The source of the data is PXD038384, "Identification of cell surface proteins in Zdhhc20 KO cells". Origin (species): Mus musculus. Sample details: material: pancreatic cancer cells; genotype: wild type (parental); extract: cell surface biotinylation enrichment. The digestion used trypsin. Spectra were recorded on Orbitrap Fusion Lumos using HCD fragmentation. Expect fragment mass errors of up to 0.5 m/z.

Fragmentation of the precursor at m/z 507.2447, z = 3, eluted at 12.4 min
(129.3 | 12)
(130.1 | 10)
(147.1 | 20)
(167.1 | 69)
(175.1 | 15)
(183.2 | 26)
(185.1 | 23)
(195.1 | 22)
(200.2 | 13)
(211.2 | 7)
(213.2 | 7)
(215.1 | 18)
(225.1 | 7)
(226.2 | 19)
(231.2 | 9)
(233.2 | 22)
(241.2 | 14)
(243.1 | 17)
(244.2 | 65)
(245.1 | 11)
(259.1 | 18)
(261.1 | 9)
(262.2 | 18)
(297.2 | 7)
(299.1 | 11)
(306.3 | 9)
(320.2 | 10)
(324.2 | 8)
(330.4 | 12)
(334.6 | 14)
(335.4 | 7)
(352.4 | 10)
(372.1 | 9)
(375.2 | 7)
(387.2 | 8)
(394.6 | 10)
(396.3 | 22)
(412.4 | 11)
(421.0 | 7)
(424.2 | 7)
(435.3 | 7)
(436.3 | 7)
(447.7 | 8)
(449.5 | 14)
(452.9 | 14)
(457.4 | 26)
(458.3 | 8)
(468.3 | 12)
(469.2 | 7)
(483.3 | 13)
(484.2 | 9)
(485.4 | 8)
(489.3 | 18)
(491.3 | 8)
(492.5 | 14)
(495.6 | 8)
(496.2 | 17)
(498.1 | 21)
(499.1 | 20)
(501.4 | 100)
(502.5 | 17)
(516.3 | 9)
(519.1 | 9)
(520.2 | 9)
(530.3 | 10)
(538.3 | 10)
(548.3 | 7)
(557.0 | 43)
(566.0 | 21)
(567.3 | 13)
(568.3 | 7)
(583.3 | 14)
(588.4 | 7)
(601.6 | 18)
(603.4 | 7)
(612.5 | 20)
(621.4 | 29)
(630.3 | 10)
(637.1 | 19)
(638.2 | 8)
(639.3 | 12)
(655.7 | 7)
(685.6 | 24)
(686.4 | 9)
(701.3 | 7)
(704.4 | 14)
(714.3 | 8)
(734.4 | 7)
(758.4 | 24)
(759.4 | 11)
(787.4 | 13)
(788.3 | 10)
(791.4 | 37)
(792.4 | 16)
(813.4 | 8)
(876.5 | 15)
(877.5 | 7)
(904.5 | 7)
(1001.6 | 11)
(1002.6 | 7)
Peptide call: EMEEPISHVSHPK - firm
PTMs: none | Molecular formula: C65H102N18O22S | Cleavages seen: 10 of 12 | Species: Mus musculus | Precursor neutral mass: 1518.712 Da
Fragment assignments:
mz,ion
244.2,y2
557.0,y10-H2O++
791.4,y7
396.3,y7++
566.0,y10++
147.1,y1
792.4,y7 M+1
452.9,y8++
704.4,y6
567.3,y5
468.3,y4
1001.6,y9
261.1,b2
519.1,b4
904.5,y8
1002.6,y9 M+1